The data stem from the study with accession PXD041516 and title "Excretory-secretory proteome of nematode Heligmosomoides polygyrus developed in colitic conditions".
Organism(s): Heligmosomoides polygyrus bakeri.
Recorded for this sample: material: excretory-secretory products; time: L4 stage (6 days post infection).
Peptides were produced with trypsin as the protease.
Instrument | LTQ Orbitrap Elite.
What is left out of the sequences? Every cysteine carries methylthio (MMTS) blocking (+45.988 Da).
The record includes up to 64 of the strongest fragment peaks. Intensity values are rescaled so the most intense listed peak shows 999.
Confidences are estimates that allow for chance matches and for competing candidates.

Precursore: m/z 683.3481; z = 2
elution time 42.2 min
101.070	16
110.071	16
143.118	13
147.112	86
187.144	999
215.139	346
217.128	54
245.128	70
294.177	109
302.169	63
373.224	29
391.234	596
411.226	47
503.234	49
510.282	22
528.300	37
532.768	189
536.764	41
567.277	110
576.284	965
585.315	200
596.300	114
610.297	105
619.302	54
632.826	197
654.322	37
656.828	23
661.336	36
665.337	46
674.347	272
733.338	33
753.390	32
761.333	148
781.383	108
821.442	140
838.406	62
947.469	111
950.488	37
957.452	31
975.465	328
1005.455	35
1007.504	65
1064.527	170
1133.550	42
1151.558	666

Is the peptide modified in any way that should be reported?
No, nothing to report.

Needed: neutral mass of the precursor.
It is 1364.682 Da, since (m/z − 1.00728) × 2 gives that value.

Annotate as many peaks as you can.
  147.112 y1
  391.234 y3
  585.315 y5
  821.442 y7
  411.226 y7++
  950.488 y8
  1007.504 y9
  1064.527 y10
  532.768 y10++
  1151.558 y11
  576.284 y11++
  632.826 y12++
  215.139 b2
  302.169 b3
  781.383 b8
  838.406 b9
  975.465 b10
  536.764 b11++
  610.297 b12++
  373.224 y3-H2O
  510.282 y4-H2O
  1133.550 y11-H2O
  567.277 y11-H2O++
  957.452 b10-H2O
  187.144 a2
  753.390 a8
  947.469 a10
  674.347 precursor-H2O++
  245.128 int. PF
  110.071 imm H

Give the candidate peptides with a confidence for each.
TLSGGEHVGHPFK, 0.99